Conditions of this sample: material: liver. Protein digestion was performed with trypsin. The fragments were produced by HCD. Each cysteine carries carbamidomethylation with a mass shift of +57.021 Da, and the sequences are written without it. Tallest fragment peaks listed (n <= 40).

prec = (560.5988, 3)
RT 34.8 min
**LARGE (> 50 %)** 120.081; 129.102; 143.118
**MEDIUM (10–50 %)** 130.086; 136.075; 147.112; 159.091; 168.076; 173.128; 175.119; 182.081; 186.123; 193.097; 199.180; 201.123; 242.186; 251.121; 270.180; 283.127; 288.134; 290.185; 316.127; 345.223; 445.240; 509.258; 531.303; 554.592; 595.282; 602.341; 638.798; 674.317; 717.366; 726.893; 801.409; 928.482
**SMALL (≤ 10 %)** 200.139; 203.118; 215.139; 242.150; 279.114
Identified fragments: y(1) +R = 175.119 | y(3) +AV = 345.223 | y(4) +W = 531.303 | y(5) +A = 602.341 | y(6) +D = 717.366 | y(9)^2 +GDK = 509.258 | y(11)^2 +GD = 595.282 | y(12)^2 +S = 638.798 | y(13)^2 +A = 674.317 | b(2)-H2O = 168.076 | b(3)-NH3 = 316.127 | p-H2O^3 = 554.592 | imm(F) = 120.081 | imm(W) = 159.091
Top candidate: QGFASGDGDKDAWAVR (confidence 0.99)
Formula: C72H106N22O25
Precursor mass error: +2.7 ppm
Cleavages seen: 9 of 15
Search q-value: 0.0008
Measured neutral mass: 1678.775 Da
Order not shown by the fragments: Q1-F3, G6-D7, G8-K10, A14-V15